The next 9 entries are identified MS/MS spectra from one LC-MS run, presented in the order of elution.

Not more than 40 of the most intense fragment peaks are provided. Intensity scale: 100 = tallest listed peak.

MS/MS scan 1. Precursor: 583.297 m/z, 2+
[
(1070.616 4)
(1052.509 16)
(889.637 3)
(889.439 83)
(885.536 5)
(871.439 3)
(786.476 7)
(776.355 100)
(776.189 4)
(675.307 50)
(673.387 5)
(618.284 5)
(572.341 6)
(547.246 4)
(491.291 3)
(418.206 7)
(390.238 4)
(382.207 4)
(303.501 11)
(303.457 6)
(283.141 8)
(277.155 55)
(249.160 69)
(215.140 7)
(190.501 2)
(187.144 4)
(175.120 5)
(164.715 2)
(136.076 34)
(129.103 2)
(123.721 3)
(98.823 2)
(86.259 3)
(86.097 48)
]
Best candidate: IYITGAENER, 99%
Monoisotopic mass: 1164.5775 Da | Matched intensity: 86% | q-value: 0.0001 | Measured neutral mass: 1164.579 Da | Residues whose order the peaks leave open: N8-E9
Identified fragments: [(86.097, "immonium L/I"), (136.076, "immonium Y"), (175.120, "y1"), (187.144, "int. IT-CO"), (215.140, "int. IT"), (249.160, "a2"), (277.155, "b2"), (390.238, "b3"), (418.206, "y3"), (491.291, "b4"), (547.246, "y4"), (618.284, "y5"), (675.307, "y6"), (776.355, "y7"), (871.439, "y8-H2O"), (889.439, "y8"), (1052.509, "y9")]

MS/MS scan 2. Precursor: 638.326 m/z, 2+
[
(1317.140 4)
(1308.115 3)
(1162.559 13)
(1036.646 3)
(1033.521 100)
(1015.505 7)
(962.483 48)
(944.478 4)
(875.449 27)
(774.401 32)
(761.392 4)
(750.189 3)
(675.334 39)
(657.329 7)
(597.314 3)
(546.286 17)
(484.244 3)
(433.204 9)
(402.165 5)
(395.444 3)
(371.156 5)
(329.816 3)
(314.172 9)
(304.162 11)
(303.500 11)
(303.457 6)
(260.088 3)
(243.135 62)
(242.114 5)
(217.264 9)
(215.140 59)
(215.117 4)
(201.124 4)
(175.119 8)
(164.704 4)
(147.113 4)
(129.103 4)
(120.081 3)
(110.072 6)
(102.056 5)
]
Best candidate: LEASTVEIEER, 99%
Monoisotopic mass: 1274.6354 Da | Matched intensity: 83% | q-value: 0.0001 | Species: Drosophila melanogaster | Measured neutral mass: 1274.637 Da | Residues whose order the peaks leave open: none
Identified fragments: [(102.056, "immonium E"), (175.119, "y1"), (201.124, "int. TV"), (215.140, "a2"), (243.135, "b2"), (304.162, "y2"), (314.172, "b3"), (433.204, "y3"), (484.244, "b5-H2O"), (546.286, "y4"), (657.329, "y5-H2O"), (675.334, "y5"), (774.401, "y6"), (875.449, "y7"), (944.478, "y8-H2O"), (962.483, "y8"), (1015.505, "y9-H2O"), (1033.521, "y9"), (1162.559, "y10")]

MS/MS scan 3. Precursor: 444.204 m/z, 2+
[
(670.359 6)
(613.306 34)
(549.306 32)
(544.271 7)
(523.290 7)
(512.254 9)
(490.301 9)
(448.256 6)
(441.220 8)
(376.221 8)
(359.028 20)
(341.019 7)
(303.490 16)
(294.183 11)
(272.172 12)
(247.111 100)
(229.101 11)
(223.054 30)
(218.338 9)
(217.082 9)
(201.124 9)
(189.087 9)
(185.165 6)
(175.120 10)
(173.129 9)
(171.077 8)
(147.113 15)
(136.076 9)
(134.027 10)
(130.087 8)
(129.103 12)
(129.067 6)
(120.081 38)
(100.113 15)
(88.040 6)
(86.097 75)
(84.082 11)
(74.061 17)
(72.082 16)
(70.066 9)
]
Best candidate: C[+58.0055]ITAM[+15.9949]FK, 90%
Species: Drosophila melanogaster | Measured neutral mass: 886.393 Da
Identified fragments: [(74.061, "immonium T"), (84.082, "immonium K-NH3"), (86.097, "immonium L/I"), (120.081, "immonium F"), (129.103, "y1-H2O"), (130.087, "y1-NH3"), (134.027, "a1"), (147.113, "y1"), (247.111, "a2"), (294.183, "y2"), (441.220, "y3"), (448.256, "y4-CH4SO"), (512.254, "y4"), (549.306, "y5-CH4SO"), (613.306, "y5")]

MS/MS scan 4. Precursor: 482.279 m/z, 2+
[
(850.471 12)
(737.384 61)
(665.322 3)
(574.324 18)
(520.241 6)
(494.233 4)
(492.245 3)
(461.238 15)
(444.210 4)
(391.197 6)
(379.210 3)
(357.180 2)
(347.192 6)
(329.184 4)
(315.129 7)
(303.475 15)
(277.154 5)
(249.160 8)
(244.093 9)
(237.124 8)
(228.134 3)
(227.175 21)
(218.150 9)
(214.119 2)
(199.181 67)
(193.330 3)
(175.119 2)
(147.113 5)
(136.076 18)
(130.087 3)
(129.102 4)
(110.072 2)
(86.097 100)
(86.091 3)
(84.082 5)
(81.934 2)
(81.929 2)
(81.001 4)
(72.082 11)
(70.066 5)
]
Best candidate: LLYLNEAK, 99%
Monoisotopic mass: 962.5437 Da | Matched intensity: 84% | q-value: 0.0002 | Species: Drosophila melanogaster | Measured neutral mass: 962.543 Da | Residues whose order the peaks leave open: none
Identified fragments: [(84.082, "immonium K-NH3"), (86.097, "immonium L/I"), (129.102, "y1-H2O"), (130.087, "y1-NH3"), (136.076, "immonium Y"), (147.113, "y1"), (199.181, "a2"), (218.150, "y2"), (227.175, "b2"), (228.134, "int. LN"), (244.093, "int. NE"), (249.160, "int. LY-CO"), (277.154, "int. LY"), (315.129, "int. NEA"), (329.184, "y3-H2O"), (347.192, "y3"), (357.180, "int. LNE"), (391.197, "int. YLN"), (444.210, "y4-NH3"), (461.238, "y4"), (520.241, "int. YLNE"), (574.324, "y5"), (737.384, "y6"), (850.471, "y7")]

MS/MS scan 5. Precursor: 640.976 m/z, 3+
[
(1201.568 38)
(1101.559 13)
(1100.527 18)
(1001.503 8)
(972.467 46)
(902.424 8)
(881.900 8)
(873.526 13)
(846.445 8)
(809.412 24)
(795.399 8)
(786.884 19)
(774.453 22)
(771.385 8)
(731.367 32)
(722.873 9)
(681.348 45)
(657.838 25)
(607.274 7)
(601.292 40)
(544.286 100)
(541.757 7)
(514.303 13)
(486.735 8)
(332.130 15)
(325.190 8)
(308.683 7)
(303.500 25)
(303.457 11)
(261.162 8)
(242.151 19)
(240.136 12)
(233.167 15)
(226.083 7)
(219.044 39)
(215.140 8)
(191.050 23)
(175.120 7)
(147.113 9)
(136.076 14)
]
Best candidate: GC[+58.0055]IQFITQYQHPSGQR, 90%
Species: Drosophila melanogaster | Measured neutral mass: 1919.906 Da
Identified fragments: [(136.076, "immonium Y"), (175.120, "y1"), (191.050, "a2"), (215.140, "int. IT"), (219.044, "b2"), (233.167, "int. FI-CO"), (242.151, "int. IQ"), (261.162, "int. FI"), (332.130, "b3"), (486.735, "y8 2+"), (541.757, "y9-H2O 2+"), (544.286, "y5"), (601.292, "y10 2+"), (657.838, "y11 2+"), (681.348, "y6"), (731.367, "y12 2+"), (786.884, "y13-NH3 2+"), (795.399, "y13 2+"), (809.412, "y7"), (972.467, "y8"), (1100.527, "y9"), (1201.568, "y10")]

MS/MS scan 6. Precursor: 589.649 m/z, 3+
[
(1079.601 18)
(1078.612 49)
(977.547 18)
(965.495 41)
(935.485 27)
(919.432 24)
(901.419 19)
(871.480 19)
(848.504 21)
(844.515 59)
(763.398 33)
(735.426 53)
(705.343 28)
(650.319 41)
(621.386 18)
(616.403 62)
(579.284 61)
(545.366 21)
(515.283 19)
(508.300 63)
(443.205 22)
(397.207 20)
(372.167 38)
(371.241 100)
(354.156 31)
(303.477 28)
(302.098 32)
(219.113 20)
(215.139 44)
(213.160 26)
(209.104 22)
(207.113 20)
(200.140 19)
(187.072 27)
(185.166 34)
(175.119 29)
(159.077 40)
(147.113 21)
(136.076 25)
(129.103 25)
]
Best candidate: SFHAFVTEINLHPVR, 99%
Monoisotopic mass: 1765.9264 Da | Matched intensity: 35% | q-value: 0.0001 | Species: Drosophila melanogaster | Measured neutral mass: 1765.925 Da | Residues whose order the peaks leave open: S1-H3, F5-T7, P13-V14
Identified fragments: [(175.119, "y1"), (207.113, "a2"), (354.156, "b3-H2O"), (371.241, "y3"), (372.167, "b3"), (443.205, "b4"), (508.300, "y4"), (621.386, "y5"), (735.426, "y6"), (848.504, "y7"), (901.419, "b8-H2O"), (919.432, "b8"), (977.547, "y8")]

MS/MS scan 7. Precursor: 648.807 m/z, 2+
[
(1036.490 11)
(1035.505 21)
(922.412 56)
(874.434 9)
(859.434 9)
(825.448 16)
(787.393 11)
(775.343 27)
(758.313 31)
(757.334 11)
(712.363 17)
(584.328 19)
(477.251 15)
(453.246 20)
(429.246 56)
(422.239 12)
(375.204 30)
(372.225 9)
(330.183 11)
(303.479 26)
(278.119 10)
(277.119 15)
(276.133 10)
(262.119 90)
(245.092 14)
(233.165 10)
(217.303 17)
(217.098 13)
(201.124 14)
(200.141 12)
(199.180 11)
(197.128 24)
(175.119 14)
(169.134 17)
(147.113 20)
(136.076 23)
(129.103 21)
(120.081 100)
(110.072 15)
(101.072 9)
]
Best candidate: FNLFQGC[+58.0055]PNAK, 90%
Species: Drosophila melanogaster | Measured neutral mass: 1295.599 Da
Identified fragments: [(101.072, "immonium Q"), (120.081, "immonium F"), (129.103, "y1-H2O"), (147.113, "y1"), (200.141, "y2-H2O"), (201.124, "y2-NH3"), (245.092, "b2-NH3"), (262.119, "b2"), (276.133, "int. FQ"), (375.204, "b3"), (429.246, "y4"), (758.313, "y7-NH3"), (775.343, "y7"), (922.412, "y8"), (1035.505, "y9")]

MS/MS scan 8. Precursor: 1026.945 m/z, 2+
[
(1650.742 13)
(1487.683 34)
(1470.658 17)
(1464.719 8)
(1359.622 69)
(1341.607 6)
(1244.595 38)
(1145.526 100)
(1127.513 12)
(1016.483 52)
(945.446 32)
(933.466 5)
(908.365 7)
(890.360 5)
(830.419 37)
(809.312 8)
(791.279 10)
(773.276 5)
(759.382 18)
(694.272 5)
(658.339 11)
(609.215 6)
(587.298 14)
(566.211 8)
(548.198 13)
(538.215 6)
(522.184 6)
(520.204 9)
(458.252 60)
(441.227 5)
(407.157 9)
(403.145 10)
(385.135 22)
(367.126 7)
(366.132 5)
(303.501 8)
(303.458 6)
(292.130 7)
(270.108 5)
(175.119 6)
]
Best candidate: EASDYQDVEADATAEPWR, 99%
Monoisotopic mass: 2051.8708 Da | Matched intensity: 90% | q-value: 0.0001 | Species: Drosophila melanogaster | Measured neutral mass: 2051.875 Da | Residues whose order the peaks leave open: E1-D4, P16-W17
Identified fragments: [(175.119, "y1"), (270.108, "b3-H2O"), (292.130, "int. YQ"), (366.132, "int. SDY"), (385.135, "b4-H2O"), (403.145, "b4"), (407.157, "int. DYQ"), (441.227, "y3-NH3"), (458.252, "y3"), (522.184, "int. DYQD"), (538.215, "a5"), (548.198, "b5-H2O"), (566.211, "b5"), (587.298, "y4"), (658.339, "y5"), (694.272, "b6"), (759.382, "y6"), (830.419, "y7"), (890.360, "b8-H2O"), (908.365, "b8"), (945.446, "y8"), (1016.483, "y9"), (1127.513, "y10-H2O"), (1145.526, "y10"), (1244.595, "y11"), (1341.607, "y12-H2O"), (1359.622, "y12"), (1470.658, "y13-NH3"), (1487.683, "y13"), (1650.742, "y14")]

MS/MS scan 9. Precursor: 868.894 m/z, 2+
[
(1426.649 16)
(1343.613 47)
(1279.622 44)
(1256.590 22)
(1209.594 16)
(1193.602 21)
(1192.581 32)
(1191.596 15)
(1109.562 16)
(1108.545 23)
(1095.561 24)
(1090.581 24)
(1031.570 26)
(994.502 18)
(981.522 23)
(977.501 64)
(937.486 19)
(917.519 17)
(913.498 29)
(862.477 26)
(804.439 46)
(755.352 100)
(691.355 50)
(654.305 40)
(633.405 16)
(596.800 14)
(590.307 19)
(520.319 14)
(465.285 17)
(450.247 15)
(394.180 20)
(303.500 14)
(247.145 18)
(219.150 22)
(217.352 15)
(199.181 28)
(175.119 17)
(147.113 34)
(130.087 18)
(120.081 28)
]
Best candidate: VFM[+15.9949]SC[+58.0055]NLITGM[+15.9949]FQR, 90%
Species: Drosophila melanogaster | Measured neutral mass: 1735.773 Da
Identified fragments: [(120.081, "immonium F"), (175.119, "y1"), (219.150, "a2"), (247.145, "b2"), (394.180, "b3"), (450.247, "y3"), (590.307, "y5-CH4SO"), (654.305, "y5"), (691.355, "y6-CH4SO"), (755.352, "y6"), (804.439, "y7-CH4SO"), (917.519, "y8-CH4SO"), (981.522, "y8"), (1031.570, "y9-CH4SO"), (1095.561, "y9"), (1192.581, "y10-CH4SO"), (1256.590, "y10"), (1279.622, "y11-CH4SO"), (1343.613, "y11"), (1426.649, "y12-CH4SO")]

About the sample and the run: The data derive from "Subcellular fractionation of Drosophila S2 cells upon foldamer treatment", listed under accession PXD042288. The sample is from Drosophila melanogaster. The study examines how synthetic foldamers that mimic double-stranded DNA affect the chromatin-bound proteome, with a focus on interference with the origin recognition complex. Drosophila cells were grown with 10 µM foldamer or without foldamer for 48 h, then separated into subcellular fractions for proteomic comparison. Cells were separated with a subcellular protein fractionation kit with an adapted MNase step, then digested by iST with SP3. Peptides were run on nanoLC C18 with a 50-min gradient and DDA on a Q Exactive HF or Orbitrap Exploris 480. Recorded for this sample: material: cultured cells; medium: Schneider's Drosophila medium; time: 48 h. Enzyme: trypsin. Acquisition: HCD on Q Exactive HF.